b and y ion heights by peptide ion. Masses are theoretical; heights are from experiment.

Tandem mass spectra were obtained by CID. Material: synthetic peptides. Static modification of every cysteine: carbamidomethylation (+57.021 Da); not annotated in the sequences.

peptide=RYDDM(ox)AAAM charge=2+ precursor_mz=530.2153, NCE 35
150.058; 0.029 (y1)
221.095; 0.236 (y2)
292.133; 0.018 (y3)
320.172; 0.001 (b2)
349.134; 0.005 (b5 2+)
363.170; 0.019 (y4)
384.653; 0.024 (b6 2+)
420.171; 0.246 (b7 2+)
435.199; 0.010 (b3)
455.690; 1.000 (b8 2+)
510.205; 0.007 (y5)
550.226; 0.009 (b4)
625.232; 0.006 (y6)
697.261; 0.022 (b5)
740.259; 0.005 (y7)
768.298; 0.063 (b6)
839.335; 0.548 (b7)
910.372; 0.637 (b8)

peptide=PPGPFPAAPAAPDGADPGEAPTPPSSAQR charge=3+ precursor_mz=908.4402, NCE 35
303.178; 0.035 (y2)
323.169; 0.021 (y6 2+)
371.696; 0.216 (y7 2+)
374.215; 0.063 (y3)
422.220; 0.052 (y8 2+)
461.247; 0.075 (y4)
470.746; 0.123 (y9 2+)
496.255; 0.085 (b5)
506.265; 0.152 (y10 2+)
548.279; 0.087 (y5)
593.308; 0.020 (b6)
599.297; 0.040 (y12 2+)
645.331; 0.128 (y6)
647.823; 0.478 (y13 2+)
664.345; 0.125 (b7)
705.336; 0.108 (y14 2+)
735.382; 0.298 (b8)
742.384; 0.854 (y7)
769.366; 0.117 (y16 2+)
826.879; 0.119 (y17 2+)
832.435; 0.153 (b9)
875.406; 0.336 (y18 2+)
910.924; 0.002 (y19 2+)
940.485; 1.000 (y9)
946.443; 0.025 (y20 2+)
974.509; 0.758 (b11)
994.969; 0.085 (y21 2+)
1011.522; 0.560 (y10)
1030.488; 0.043 (y22 2+)
1071.562; 0.061 (b12)
1114.533; 0.097 (y24 2+)
1140.564; 0.233 (y11)
1186.589; 0.084 (b13)
1197.586; 0.067 (y12)
1236.593; 0.032 (y26 2+)
1243.611; 0.058 (b14)
1294.639; 0.176 (y13)
1313.630; 0.033 (y28 2+)
1314.648; 0.240 (b15)
1409.666; 0.027 (y14)
1429.675; 0.908 (b16)
1526.727; 0.008 (b17)
1537.724; 0.006 (y16)
1583.749; 0.003 (b18)
1652.751; 0.010 (y17)
1712.792; 0.142 (b19)
1749.804; 0.017 (y18)
1783.829; 0.077 (b20)
1981.929; 0.034 (b22)
1988.931; 0.002 (y21)

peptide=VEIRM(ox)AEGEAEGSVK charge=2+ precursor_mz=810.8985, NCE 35
229.118; 0.002 (b2)
246.181; 0.009 (y2)
333.213; 0.014 (y3)
342.202; 0.003 (b3)
360.182; 0.002 (y7 2+)
390.235; 0.101 (y4)
423.213; 0.003 (b7 2+)
451.724; 0.003 (b8 2+)
453.214; 0.002 (y9 2+)
498.303; 0.036 (b4)
516.245; 0.010 (b9 2+)
519.277; 0.041 (y5)
551.763; 0.020 (b10 2+)
562.250; 0.004 (y11 2+)
590.314; 0.115 (y6)
616.285; 0.027 (b11 2+)
640.301; 0.022 (y12 2+)
644.796; 0.029 (b12 2+)
645.339; 0.029 (b5)
688.312; 0.091 (b13 2+)
696.843; 1.000 (y13 2+)
716.376; 0.026 (b6)
719.357; 0.016 (y7)
737.846; 0.022 (b14 2+)
761.364; 0.031 (y14 2+)
776.378; 0.128 (y8)
845.419; 0.108 (b7)
902.440; 0.019 (b8)
905.421; 0.030 (y9)
976.458; 0.030 (y10)
1031.483; 0.121 (b9)
1102.520; 0.068 (b10)
1123.494; 0.028 (y11)
1231.562; 0.120 (b11)
1279.595; 0.003 (y12)
1288.584; 0.025 (b12)
1375.616; 0.047 (b13)
1392.679; 0.008 (y13)
1474.684; 0.086 (b14)

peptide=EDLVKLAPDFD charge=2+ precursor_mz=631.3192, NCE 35
245.077; 0.015 (b2)
281.113; 0.052 (y2)
358.161; 0.041 (b3)
385.226; 0.001 (b7 2+)
396.140; 0.006 (y3)
403.208; 0.003 (y7 2+)
433.753; 0.001 (b8 2+)
452.742; 0.001 (y8 2+)
457.229; 0.061 (b4)
491.266; 0.004 (b9 2+)
493.193; 1.000 (y4)
509.284; 0.007 (y9 2+)
564.230; 0.114 (y5)
564.800; 0.142 (b10 2+)
585.324; 0.016 (b5)
677.314; 0.051 (y6)
698.408; 0.066 (b6)
769.445; 0.604 (b7)
805.409; 0.160 (y7)
866.498; 0.007 (b8)
904.477; 0.058 (y8)
981.525; 0.049 (b9)
1017.562; 0.025 (y9)
1128.594; 0.004 (b10)
1132.589; 0.001 (y10)

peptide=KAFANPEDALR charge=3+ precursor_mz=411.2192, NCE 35
174.108; 0.001 (b3 2+)
175.119; 0.021 (y1)
180.124; 0.003 (y3 2+)
200.139; 0.025 (b2)
209.626; 0.005 (b4 2+)
237.637; 0.034 (y4 2+)
288.203; 0.060 (y2)
302.158; 0.005 (y5 2+)
315.174; 0.120 (b6 2+)
347.208; 0.060 (b3)
350.685; 0.951 (y6 2+)
359.240; 0.125 (y3)
379.695; 0.667 (b7 2+)
418.245; 0.092 (b4)
437.209; 0.154 (b8 2+)
443.225; 0.009 (y8 2+)
472.727; 0.045 (b9 2+)
474.267; 1.000 (y4)
529.269; 0.031 (b10 2+)
532.288; 0.398 (b5)
552.278; 0.011 (y10 2+)
603.310; 0.042 (y5)
629.341; 0.009 (b6)
700.362; 0.044 (y6)
758.383; 0.017 (b7)
814.405; 0.001 (y7)
873.410; 0.003 (b8)
885.442; 0.001 (y8)
944.447; 0.003 (b9)